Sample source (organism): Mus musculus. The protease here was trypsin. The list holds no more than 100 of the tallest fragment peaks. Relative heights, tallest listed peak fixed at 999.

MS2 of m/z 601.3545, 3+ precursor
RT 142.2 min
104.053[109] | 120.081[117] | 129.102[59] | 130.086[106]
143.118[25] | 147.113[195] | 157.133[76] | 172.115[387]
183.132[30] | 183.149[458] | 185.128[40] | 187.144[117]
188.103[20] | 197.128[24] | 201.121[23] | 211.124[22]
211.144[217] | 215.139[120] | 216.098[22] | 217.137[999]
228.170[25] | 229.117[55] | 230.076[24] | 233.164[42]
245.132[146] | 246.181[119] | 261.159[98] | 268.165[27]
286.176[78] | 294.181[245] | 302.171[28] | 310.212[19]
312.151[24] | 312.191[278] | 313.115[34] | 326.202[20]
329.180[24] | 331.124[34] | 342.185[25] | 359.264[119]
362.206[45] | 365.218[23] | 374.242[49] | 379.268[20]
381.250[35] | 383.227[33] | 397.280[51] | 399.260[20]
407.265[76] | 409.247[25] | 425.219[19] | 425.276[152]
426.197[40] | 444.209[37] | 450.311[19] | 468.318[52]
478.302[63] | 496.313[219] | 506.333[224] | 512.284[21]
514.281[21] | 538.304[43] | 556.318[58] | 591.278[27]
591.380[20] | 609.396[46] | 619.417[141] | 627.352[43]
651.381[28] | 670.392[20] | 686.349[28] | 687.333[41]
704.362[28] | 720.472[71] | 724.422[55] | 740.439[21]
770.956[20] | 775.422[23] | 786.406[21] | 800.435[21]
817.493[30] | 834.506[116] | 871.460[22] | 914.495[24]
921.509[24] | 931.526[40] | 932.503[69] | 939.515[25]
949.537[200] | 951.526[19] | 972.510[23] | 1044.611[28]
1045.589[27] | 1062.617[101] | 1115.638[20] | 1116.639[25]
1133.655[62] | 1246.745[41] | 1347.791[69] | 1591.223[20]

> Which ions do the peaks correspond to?
147.113 y1 +K, 246.181 y2 +V, 359.264 y3 +L, 506.333 y4 +F, 619.417 y5 +L, 310.212 y5++, 720.472 y6 +T, 834.506 y7 +N, 949.537 y8 +D, 1062.617 y9 +L, 1133.655 y10 +A, 1246.745 y11 +L, 1347.791 y12 +T, 245.132 b2 +MI, 342.185 b3 +P, 556.318 b5 +IT, 740.439 b7 +LA, 129.102 y1-H2O, 130.086 y1-NH3, 228.170 y2-H2O, 409.247 y7-NH3++, 931.526 y8-H2O, 932.503 y8-NH3, 1044.611 y9-H2O, 1045.589 y9-NH3, 1115.638 y10-H2O, 1116.639 y10-NH3, 770.956 y14-NH3++, 538.304 b5-H2O, 651.381 b6-H2O, 217.137 a2, 157.133 internal-LA-CO, 183.149 internal-IP-CO, 185.128 internal-LA, 187.144 internal-IT-CO, 188.103 internal-NT-CO, 197.128 internal-IT-H2O, 201.121 internal-LD-CO, 211.144 internal-IP, 215.139 internal-IT, 216.098 internal-NT, 229.117 internal-LD, 230.076 internal-DN, 233.164 internal-LF-CO, 261.159 internal-LF, 268.165 internal-TLA-H2O, 286.176 internal-TLA, 294.181 internal-PIT-H2O, 312.191 internal-PIT, 313.115 internal-DNT-H2O, 329.180 internal-NTL, 331.124 internal-DNT, 362.206 internal-TLF, 374.242 internal-LFL, 399.260 internal-ITLA, 425.276 internal-IPIT, 444.209 internal-LDNT, 496.313 internal-PITLA, 609.396 internal-PITLAL, 104.053 imm M, 120.081 imm F

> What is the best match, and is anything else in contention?
MIPITLALDNTLFLVK, probability 99%

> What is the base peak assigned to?
What appears at m/z 217.137 is a2, namely the first 2 residues (MI), charge 1+, minus CO.